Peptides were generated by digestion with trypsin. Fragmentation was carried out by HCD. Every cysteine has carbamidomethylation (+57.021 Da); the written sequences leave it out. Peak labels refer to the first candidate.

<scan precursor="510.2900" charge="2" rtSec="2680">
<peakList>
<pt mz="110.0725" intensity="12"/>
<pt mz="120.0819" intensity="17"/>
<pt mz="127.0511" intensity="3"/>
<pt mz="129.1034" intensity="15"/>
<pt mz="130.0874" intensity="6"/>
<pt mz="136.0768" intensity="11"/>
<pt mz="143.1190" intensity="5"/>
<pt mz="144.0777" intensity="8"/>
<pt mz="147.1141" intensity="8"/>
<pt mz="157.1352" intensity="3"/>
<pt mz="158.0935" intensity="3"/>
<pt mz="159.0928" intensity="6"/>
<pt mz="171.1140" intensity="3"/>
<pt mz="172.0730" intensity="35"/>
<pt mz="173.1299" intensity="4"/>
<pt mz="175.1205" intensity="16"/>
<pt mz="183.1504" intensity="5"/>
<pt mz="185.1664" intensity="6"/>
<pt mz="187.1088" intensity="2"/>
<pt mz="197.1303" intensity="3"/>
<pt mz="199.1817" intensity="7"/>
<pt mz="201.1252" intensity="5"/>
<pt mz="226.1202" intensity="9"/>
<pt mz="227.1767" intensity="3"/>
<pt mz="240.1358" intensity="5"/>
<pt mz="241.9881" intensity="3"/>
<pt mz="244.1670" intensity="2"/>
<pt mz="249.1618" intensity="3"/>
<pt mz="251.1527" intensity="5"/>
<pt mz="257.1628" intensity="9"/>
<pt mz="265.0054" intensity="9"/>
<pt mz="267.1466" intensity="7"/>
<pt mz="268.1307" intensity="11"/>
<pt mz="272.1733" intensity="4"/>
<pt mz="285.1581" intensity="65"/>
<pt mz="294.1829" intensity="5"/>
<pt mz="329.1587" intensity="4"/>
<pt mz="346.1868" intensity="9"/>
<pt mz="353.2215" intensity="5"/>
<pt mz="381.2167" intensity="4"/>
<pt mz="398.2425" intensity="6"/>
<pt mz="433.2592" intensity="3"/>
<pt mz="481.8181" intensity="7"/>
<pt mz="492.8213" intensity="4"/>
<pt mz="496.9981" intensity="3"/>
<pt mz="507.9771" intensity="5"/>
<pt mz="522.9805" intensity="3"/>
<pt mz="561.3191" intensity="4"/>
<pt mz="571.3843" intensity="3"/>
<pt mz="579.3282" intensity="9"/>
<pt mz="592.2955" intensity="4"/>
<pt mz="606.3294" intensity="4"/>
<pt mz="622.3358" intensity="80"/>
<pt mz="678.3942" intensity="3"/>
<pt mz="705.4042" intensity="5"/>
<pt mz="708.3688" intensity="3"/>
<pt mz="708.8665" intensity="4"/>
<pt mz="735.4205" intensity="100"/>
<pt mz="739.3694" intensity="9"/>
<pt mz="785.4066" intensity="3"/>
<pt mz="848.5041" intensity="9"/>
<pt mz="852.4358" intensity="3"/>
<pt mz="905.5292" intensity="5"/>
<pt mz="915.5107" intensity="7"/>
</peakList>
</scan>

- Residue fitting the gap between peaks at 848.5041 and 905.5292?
  The step is 57.0251; glycine (G) has residue mass 57.0215 and matches it.

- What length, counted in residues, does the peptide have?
  It has 9 residues.

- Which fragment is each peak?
  imm. Y (136.0768), int. GL-28 (143.1190), a2 (144.0777), y1-17 (158.0935), int. GL (171.1140), b2 (172.0730), y1 (175.1205), int. LL-28 (199.1817), int. LL (227.1767), a3 (257.1628), b3-18 (267.1466), b3-17 (268.1307), b3 (285.1581), y3-17 (329.1587), y3 (346.1868), b4-17 (381.2167), b4 (398.2425), y5 (622.3358), y6 (735.4205), y7 (848.5041), y8 (905.5292)

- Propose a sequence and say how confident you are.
  NGLLLYNGR
Posterior probability: 0.99
Alternative assignments: none found

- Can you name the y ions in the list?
  y1, y3, y5, y6, y7 and y8.